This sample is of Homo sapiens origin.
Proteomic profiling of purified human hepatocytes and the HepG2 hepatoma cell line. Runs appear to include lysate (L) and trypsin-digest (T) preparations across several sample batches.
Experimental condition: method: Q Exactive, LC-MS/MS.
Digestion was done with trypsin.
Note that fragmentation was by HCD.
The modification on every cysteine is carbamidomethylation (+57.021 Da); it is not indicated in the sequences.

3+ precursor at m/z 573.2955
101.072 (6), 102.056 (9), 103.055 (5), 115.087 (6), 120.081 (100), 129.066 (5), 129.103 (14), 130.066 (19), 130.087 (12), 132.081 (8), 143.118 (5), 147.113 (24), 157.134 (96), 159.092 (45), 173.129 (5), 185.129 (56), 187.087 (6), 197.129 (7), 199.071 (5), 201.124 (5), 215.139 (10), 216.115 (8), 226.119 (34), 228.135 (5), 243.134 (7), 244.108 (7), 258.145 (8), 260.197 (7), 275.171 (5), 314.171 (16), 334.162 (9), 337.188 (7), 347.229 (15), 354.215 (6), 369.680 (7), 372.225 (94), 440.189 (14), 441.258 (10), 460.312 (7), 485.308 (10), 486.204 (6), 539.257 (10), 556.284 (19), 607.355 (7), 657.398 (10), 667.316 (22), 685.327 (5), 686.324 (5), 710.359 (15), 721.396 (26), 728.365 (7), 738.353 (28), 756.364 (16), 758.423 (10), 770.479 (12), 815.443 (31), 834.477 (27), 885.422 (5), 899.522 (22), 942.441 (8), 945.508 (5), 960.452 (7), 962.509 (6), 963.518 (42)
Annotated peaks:
147.113 y1
275.171 y2
372.225 y3
485.308 y4
758.423 y6
815.443 y7
962.509 y8
685.327 b6
756.364 b7
960.452 b9
129.103 y1-H2O
130.087 y1-NH3
258.145 y2-NH3
354.215 y3-H2O
440.189 b4-H2O
539.257 b5-H2O
667.316 b6-H2O
334.162 b6-H2O^2+
738.353 b7-H2O
369.680 b7-H2O^2+
885.422 b8-H2O
942.441 b9-H2O
102.056 a1
728.365 a7
173.129 int SL-CO
201.124 int SL
216.115 int GW-CO
226.119 int PQ
228.135 int VQ
244.108 int GW
441.258 int GRVQ
101.072 imm. Q
120.081 imm. F
159.092 imm. W
Likeliest peptide: EDGRVQAFGWSLPQK 0.99
Formula: C77H116N22O23 | Theoretical neutral mass: 1716.8584 Da | Precursor mass error: +3.7 ppm | Intensity explained: 55% | From protein: C-Jun-amino-terminal kinase-interacting protein 4 (SPAG9, O60271) | Position in protein: 639-653 | Organism: Homo sapiens